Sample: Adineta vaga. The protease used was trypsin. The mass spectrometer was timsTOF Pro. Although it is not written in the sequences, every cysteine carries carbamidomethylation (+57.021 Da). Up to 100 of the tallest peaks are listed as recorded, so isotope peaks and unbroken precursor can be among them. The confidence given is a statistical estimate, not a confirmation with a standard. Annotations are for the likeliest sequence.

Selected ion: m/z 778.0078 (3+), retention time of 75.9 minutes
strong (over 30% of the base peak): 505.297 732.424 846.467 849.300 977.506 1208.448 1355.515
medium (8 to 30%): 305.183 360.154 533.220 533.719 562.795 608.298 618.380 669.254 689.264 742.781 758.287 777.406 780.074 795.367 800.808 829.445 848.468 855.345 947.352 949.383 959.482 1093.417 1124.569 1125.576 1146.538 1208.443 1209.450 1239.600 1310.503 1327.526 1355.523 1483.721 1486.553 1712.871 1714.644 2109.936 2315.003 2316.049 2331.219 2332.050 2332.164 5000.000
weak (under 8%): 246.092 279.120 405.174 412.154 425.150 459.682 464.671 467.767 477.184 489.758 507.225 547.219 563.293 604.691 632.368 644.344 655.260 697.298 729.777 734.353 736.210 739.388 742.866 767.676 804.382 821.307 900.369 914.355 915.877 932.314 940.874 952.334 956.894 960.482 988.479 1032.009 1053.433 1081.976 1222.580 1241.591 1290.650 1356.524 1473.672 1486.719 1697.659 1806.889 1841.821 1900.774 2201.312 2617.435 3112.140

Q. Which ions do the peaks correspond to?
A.
246.092,internal MN
305.183,y3
360.154,internal PFD
425.150,b6^2+
464.671,b7-18^2+
505.297,y5
507.225,internal PFDF
547.219,b8^2+
562.795,y10^2+
563.293,y10^2+ M+1
618.380,y6
669.254,b10-18^2+
689.264,b5
732.424,y7
800.808,b12^2+
821.307,a6
829.445,y8-17
846.467,y8
849.300,b6
977.506,y9
1093.417,b8
1124.569,y10
1208.448,b9
1209.450,b9 M+1
1222.580,y11-17
1239.600,y11
1327.526,a10
1355.515,b10
1356.524,b10 M+1
1483.721,y13
1486.553,b11
1714.644,b13

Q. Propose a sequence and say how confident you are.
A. IYHCDCPFDFMNNISITGK
Reliability: 99%

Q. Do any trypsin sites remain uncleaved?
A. No.